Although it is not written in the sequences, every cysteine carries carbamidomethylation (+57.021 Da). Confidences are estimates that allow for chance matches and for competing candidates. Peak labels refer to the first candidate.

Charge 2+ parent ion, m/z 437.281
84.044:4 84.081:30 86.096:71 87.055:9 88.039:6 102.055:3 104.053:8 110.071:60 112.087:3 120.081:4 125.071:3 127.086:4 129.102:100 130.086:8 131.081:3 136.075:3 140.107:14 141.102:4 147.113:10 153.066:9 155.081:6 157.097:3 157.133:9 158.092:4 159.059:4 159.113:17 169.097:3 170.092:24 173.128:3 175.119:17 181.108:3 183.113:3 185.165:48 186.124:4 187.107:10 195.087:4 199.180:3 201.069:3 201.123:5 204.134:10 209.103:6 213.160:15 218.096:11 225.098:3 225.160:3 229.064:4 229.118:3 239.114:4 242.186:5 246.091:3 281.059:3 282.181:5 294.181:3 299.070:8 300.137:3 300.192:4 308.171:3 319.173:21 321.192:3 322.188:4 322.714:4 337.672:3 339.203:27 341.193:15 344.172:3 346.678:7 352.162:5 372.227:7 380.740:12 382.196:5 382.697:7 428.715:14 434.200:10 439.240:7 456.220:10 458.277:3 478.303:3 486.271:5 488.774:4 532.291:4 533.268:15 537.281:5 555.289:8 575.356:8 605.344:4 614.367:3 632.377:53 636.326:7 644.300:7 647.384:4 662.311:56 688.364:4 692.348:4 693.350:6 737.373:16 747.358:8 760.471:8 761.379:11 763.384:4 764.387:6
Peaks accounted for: y1 +K = 147.113; y2 +F = 294.181; y3 +K[Propionyl] = 478.303; y4 +P = 575.356; y5 +G = 632.377; y6 +K = 760.471; y6^2 = 380.740; b2 +LK = 242.186; y1-H2O = 129.102; y1-NH3 = 130.086; y6-NH3^2 = 372.227; b2-NH3 = 225.160; b3-NH3 = 282.181; imm K-NH3 = 84.081; imm L/I = 86.096; imm F = 120.081
Peptide matches:
#1 LKGPK[Propionyl]FK (confidence 0.75)
Neutral mass: 872.547 Da

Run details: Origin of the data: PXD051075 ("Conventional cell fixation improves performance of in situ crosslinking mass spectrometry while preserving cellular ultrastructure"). The study's record names Escherichia coli and Homo sapiens. Experimental condition: strain: A549; material: cells; treatment: no fixation; dose: 1 mM labeling reagent; time: 30 min labeling; medium: Ham's F-12K with 10% FBS. Digested with trypsin. The fragmentation method was HCD, and the measurements were made on Orbitrap Eclipse.